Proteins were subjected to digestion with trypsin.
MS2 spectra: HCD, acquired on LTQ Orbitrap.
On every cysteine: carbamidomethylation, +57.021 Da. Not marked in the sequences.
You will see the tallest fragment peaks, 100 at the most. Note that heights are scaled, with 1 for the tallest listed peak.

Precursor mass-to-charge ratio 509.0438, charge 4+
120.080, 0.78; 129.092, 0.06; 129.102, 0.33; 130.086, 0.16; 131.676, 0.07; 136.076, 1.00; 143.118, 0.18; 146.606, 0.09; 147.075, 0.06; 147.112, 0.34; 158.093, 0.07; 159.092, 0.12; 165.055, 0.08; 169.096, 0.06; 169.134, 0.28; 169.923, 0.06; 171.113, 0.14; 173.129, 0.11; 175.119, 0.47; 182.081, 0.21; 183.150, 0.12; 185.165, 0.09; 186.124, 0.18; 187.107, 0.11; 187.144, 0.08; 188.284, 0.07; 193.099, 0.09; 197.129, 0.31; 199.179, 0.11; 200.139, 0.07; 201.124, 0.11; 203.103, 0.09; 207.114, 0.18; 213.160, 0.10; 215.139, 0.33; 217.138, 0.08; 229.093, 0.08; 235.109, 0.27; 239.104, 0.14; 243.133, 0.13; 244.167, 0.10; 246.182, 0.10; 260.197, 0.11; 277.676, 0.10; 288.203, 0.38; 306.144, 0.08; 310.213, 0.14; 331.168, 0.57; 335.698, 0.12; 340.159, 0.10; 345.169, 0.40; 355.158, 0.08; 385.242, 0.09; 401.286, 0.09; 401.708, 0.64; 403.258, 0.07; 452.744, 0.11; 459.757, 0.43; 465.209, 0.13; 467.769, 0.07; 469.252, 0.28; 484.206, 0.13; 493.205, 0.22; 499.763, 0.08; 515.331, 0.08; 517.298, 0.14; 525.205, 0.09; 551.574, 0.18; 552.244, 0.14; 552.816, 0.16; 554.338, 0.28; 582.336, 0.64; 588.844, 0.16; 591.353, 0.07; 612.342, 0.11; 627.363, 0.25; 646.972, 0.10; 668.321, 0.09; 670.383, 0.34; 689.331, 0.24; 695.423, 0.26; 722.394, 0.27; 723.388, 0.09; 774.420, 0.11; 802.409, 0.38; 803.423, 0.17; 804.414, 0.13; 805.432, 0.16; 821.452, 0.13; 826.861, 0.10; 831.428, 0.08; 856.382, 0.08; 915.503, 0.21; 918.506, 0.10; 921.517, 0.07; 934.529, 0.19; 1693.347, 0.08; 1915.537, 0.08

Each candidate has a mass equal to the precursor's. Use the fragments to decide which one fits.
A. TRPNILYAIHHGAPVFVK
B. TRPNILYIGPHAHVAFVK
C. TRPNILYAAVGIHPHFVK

Chosen: C (TRPNILYAAVGIHPHFVK).

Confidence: 98%
Peak labels: [(120.080, "immonium F"), (129.102, "y1-H2O"), (130.086, "y1-NH3"), (136.076, "immonium Y"), (147.112, "y1"), (197.129, "y3++"), (246.182, "y2"), (306.144, "internal-YAA"), (467.769, "y8++"), (469.252, "b4"), (517.298, "y9++"), (552.816, "y10++"), (554.338, "a5"), (582.336, "b5"), (627.363, "y5"), (695.423, "b6"), (934.529, "y8")]